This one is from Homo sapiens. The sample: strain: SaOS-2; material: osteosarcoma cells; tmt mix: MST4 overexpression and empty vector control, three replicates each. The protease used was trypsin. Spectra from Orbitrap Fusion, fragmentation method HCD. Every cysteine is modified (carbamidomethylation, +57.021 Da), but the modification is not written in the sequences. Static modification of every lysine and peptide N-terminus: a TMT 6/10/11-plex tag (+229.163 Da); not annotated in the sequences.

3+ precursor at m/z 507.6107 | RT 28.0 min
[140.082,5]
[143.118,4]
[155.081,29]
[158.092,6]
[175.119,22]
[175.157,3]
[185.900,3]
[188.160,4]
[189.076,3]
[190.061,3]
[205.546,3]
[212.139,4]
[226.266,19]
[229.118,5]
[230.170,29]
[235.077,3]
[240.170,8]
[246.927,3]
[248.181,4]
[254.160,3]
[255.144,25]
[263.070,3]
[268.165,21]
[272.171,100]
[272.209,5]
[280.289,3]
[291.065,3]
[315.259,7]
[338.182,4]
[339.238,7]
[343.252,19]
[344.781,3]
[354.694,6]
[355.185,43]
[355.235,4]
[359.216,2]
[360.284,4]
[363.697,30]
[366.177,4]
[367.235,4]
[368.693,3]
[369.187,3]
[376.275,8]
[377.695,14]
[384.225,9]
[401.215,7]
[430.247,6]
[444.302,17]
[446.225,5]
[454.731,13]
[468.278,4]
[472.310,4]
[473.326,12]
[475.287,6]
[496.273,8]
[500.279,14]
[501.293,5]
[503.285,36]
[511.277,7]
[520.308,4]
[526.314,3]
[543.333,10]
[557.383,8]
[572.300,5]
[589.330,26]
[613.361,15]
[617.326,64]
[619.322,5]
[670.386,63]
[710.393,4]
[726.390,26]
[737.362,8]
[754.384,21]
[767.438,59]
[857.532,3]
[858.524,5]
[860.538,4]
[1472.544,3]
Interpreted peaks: y2 at 272.171 | b3 at 617.326 | y6 at 670.386 | y7 at 767.438 | b2 at 503.285 | int PG at 155.081 | whole tag at 230.170 | a4 at 726.390 | a3 at 589.330 | y2-NH3 at 255.144 | y1 at 175.119 | b4 at 754.384 | int PGL at 268.165 | b1 at 343.252 | y5 at 613.361 | y4 at 500.279 | b4(2+) at 377.695 | b6(2+) at 454.731 | y7(2+) at 384.225 | b4-NH3 at 737.362 | int PGLVE at 496.273 | y3 at 401.215 | a1 at 315.259 | b7(2+) at 511.277 | a2 at 475.287 | y1-NH3 at 158.092 | b6-NH3(2+) at 446.225 | int VE at 229.118 | int PGLV at 367.235 | b4-H2O(2+) at 368.693 | y2-H2O at 254.160 | b4-NH3(2+) at 369.187
Top hit: ICNHPGLVEPR [0.99]
Share of listed intensity explained: 69% | Source protein: E1A-binding protein p400 (EP400, Q96L91) | Protein's organism: Homo sapiens | Residues the ladder does not order: none